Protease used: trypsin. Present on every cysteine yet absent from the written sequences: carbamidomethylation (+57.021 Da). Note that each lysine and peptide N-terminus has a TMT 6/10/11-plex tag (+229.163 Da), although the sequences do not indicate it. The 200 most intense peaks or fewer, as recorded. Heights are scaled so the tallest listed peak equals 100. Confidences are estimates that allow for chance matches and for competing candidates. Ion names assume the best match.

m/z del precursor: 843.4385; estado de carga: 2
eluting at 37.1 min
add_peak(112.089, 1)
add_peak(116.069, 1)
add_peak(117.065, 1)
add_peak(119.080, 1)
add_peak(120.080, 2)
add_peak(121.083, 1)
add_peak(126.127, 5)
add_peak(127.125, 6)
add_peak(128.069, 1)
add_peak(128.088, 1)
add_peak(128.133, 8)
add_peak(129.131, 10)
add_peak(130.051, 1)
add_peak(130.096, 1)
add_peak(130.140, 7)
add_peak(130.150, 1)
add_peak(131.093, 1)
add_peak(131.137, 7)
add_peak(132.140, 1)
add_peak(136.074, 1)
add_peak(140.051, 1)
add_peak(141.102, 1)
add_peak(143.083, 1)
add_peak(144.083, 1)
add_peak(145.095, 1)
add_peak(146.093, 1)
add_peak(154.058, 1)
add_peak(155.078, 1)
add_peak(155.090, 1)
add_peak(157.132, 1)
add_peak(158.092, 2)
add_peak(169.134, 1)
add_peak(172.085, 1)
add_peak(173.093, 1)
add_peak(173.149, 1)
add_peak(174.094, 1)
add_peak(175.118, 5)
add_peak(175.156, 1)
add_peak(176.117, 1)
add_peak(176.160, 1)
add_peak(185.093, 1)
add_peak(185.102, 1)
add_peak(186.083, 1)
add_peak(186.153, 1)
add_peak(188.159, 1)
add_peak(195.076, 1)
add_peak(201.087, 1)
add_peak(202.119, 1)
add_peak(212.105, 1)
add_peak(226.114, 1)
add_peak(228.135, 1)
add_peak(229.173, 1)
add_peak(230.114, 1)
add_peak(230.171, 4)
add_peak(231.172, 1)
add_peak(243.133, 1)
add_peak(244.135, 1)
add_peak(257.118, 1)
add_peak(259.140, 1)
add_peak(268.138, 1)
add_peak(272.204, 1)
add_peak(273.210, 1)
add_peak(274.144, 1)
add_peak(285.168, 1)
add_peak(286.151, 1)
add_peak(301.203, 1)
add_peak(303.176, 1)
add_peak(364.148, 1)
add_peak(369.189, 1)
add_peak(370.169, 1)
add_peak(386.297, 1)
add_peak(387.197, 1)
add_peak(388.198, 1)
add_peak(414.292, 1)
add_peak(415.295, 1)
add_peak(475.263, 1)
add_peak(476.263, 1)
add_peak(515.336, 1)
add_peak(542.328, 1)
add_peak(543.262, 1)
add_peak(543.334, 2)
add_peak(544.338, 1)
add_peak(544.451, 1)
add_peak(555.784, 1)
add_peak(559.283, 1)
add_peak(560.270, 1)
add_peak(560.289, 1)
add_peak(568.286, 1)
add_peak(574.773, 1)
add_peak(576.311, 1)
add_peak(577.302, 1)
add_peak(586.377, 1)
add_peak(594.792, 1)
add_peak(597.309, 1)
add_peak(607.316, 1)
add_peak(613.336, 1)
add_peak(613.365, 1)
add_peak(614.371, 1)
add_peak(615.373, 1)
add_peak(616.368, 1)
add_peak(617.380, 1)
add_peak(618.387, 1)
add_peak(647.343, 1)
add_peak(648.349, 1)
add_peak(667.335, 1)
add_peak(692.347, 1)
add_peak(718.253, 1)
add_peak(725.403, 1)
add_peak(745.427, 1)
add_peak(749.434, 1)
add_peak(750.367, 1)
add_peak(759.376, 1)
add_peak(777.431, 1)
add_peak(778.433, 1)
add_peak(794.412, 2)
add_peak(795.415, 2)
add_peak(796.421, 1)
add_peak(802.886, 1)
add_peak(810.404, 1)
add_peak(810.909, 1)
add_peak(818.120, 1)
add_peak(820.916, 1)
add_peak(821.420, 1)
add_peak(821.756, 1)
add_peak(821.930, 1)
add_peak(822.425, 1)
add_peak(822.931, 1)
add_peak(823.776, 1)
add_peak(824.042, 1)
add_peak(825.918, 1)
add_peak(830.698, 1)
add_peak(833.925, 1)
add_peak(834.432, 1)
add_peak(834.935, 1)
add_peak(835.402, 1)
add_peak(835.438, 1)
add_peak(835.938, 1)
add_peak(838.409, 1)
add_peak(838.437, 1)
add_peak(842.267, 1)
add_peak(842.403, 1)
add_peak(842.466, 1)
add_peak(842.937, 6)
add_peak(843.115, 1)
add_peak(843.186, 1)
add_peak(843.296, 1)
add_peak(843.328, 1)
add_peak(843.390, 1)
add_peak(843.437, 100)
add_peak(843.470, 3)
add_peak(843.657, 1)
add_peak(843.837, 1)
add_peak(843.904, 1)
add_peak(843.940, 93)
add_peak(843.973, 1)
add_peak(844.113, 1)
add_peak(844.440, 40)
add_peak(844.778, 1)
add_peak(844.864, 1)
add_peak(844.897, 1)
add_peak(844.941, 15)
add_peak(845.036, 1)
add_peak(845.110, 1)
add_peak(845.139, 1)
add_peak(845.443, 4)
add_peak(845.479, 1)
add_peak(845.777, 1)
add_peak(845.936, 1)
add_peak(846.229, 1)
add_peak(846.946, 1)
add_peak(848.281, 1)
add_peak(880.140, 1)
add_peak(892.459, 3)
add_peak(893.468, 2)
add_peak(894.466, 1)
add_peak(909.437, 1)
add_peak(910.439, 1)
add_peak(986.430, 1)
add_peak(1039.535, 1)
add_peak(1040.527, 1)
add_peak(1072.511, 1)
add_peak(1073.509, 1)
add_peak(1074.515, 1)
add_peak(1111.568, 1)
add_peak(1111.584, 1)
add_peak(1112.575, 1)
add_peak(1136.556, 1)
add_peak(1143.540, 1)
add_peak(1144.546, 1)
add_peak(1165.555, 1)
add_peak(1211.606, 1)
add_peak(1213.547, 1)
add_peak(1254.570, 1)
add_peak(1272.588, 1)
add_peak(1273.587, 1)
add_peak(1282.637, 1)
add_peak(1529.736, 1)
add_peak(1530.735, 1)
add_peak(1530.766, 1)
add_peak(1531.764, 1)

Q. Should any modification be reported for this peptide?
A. No, none to report.

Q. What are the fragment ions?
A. 175.118: y1 | 303.176: y2 | 475.263: y4 | 576.311: y5 | 647.343: y6 | 794.412: y7 | 909.437: y8 | 1072.511: y9 | 1143.540: y10 | 1272.588: y11 | 301.203: b1 | 414.292: b2 | 543.334: b3 | 614.371: b4 | 777.431: b5 | 892.459: b6 | 1039.535: b7 | 1211.606: b9 | 1282.637: b10 | 158.092: y1-NH3 | 285.168: y2-H2O | 286.151: y2-NH3 | 387.197: y3-NH3 | 559.283: y5-NH3 | 1254.570: y11-H2O | 273.210: a1 | 386.297: a2 | 515.336: a3 | 586.377: a4 | 749.434: a5 | 834.432: precursor-H2O 2+ | 843.437: precursor 2+ | 145.095: int(AT-CO) | 173.093: int(AT) | 201.087: int(EA) | 202.119: int(TQ-CO) | 230.114: int(TQ) | 243.133: int(LE) | 364.148: int(EAY) | 120.080: imm. F | 136.074: imm. Y | 230.171: whole tag | 126.127: tag reporter | 127.125: tag reporter | 128.133: tag reporter | 129.131: tag reporter | 130.140: tag reporter | 131.137: tag reporter | 121.083: imm. F iso1 | 132.140: tag reporter iso1 | 174.094: int(AT) iso1 | 231.172: whole tag iso1 | 388.198: y3-NH3 iso1 | 415.295: b2 iso1 | 476.263: y4 iso1 | 544.338: b3 iso1 | 615.373: b4 iso1 | 778.433: b5 iso1 | 795.415: y7 iso1 | 796.421: y7 iso2 | 834.935: precursor-H2O 2+ iso1 | 835.438: precursor-H2O 2+ iso2 | 835.938: precursor-H2O 2+ iso3 | 893.468: b6 iso1 | 894.466: b6 iso2 | 910.439: y8 iso1 | 1073.509: y9 iso1 | 1144.546: y10 iso1 | 1273.587: y11 iso1

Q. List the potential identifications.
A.
- ALEAYDFATATQR [almost certain]

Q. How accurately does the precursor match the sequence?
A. The theoretical value, m/z 843.4384, yields a relative error of +0.1 ppm.

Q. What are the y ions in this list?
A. y1, y2, y4, y5, y6, y7, y8, y9, y10 and y11.